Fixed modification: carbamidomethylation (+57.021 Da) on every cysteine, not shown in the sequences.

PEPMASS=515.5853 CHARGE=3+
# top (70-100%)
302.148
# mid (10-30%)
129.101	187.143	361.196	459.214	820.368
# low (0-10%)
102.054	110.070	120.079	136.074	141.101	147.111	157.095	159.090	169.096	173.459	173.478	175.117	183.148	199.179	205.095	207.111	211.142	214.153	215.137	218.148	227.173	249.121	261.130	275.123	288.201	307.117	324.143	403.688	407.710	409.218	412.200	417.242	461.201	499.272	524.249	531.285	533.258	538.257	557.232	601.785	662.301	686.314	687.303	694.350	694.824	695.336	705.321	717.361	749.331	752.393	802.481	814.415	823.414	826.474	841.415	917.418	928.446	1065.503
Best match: (+43.01)-IWHHSFYNELR (85%)
Modifications: carbamylation on the N-terminus
Matched intensity: 33%
Organism: Labeo rohita
Peak identities: E immonium = 102.054; H immonium = 110.070; F immonium = 120.079; a(1) = 129.101; Y immonium = 136.074; b(1) = 157.095; W immonium = 159.090; y(1) = 175.117; y(2) = 288.201; y(3) = 417.242; int. WHH = 461.201; y(8)-18^2 = 524.249; y(4) = 531.285; y(8)^2 = 533.258; y(9)^2 = 601.785; b(5)-18 = 686.314; y(5) = 694.350; y(10)^2 = 694.824; y(6) = 841.415; y(7) = 928.446; y(8) = 1065.503

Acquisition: Sample organism: Labeo rohita. SDS lysis, FASP trypsin digestion, C18 tip cleanup; 1 ug peptides on Easy-nLC 1200 with Orbitrap Fusion, 120 min gradient, DDA, label-free quantification. The sample: material: intestine tissue; treatment: vehicle (PBS injection); time: 48 hours post infection. The digest was prepared with trypsin. Tandem mass spectra were obtained on Orbitrap Fusion by means of HCD fragmentation.